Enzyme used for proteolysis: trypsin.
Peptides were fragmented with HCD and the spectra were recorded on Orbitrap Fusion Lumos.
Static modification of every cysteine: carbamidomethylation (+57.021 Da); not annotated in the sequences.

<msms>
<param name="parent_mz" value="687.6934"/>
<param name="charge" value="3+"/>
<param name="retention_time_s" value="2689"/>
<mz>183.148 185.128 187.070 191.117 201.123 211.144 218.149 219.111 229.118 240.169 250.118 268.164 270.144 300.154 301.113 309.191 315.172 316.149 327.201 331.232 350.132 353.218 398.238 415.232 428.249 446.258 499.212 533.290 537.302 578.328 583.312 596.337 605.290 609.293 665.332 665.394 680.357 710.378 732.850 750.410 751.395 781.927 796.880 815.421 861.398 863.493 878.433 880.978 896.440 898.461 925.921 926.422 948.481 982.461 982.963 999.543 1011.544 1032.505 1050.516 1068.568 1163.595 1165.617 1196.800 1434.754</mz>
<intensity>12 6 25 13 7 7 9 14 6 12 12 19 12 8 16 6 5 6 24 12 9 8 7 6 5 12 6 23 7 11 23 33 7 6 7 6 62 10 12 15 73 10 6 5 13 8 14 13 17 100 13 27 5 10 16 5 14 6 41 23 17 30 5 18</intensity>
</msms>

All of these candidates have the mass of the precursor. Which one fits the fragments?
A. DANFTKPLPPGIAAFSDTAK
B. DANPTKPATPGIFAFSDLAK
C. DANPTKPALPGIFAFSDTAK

Candidate B: DANPTKPATPGIFAFSDLAK.

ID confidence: almost certain
What each peak is:
- y8, 898.461
- y7, 751.395
- y6, 680.357
- b11, 1050.516
- internal PTKPAT, 596.337
- y11, 1165.617
- b2, 187.070
- internal PTK, 327.201
- y11^2, 583.312
- y5, 533.290
- y10, 1068.568
- internal PGI, 268.164
- y14, 1434.754
- b12, 1163.595
- b9, 896.440
- b3, 301.113
- internal FA, 219.111
- y9, 1011.544
- b9-18, 878.433
- y17^2, 880.978
- internal FA-28, 191.117
- y3, 331.232
- y4, 446.258
- internal PAT, 270.144
- y15^2, 781.927
- internal FSD, 350.132
- y2, 218.149
- internal DLA, 300.154
- internal TKPA, 398.238
- internal PATPGI, 537.302
- y2-17, 201.123
- b5, 499.212
- b11-18, 1032.505
- internal SDL, 316.149
- internal PTK-18, 309.191
- b6-18, 609.293
- internal LA, 185.128
- internal PGIF, 415.232
- internal DL, 229.118
- y4-18, 428.249